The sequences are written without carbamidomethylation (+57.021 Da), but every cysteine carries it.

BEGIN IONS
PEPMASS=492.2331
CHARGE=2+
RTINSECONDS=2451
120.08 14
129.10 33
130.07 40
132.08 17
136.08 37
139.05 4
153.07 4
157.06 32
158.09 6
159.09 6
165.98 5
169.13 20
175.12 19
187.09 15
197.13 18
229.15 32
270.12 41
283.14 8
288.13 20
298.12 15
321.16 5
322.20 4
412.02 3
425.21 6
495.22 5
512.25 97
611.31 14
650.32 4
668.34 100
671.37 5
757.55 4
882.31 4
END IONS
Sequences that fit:
1. EWGVSSYR (prob. 0.99)
Formula: C44H62N12O14
Error: +0.8 ppm
Share of listed intensity explained: 52%
Bond coverage: 5 of 7
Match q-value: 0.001
Protein's organism: Bacillus amyloliquefaciens
Precursor neutral mass: 982.452 Da
Residues whose order the peaks leave open: E1-W2, S6-Y7
Interpreted peaks:
m/z 175.12: y1+
m/z 425.21: y3+
m/z 512.25: y4+
m/z 611.31: y5+
m/z 668.34: y6+
m/z 158.09: y1-NH3+
m/z 321.16: y2-NH3+
m/z 495.22: y4-NH3+
m/z 650.32: y6-H2O+
m/z 298.12: b2-H2O+
m/z 288.13: a2+
m/z 136.08: Imm-Y
m/z 159.09: Imm-W

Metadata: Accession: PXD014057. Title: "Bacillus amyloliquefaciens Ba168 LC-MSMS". Organism: Bacillus amyloliquefaciens. The sample: strain: Ba168 (CGMCC 6462); material: culture supernatant proteins; medium: inorganic nitrogen medium (glucose, ammonium sulfate); time: 72 h; extract: ammonium sulfate precipitate, tryptic digest. Digestion was done with trypsin. The spectra were recorded on Q Exactive.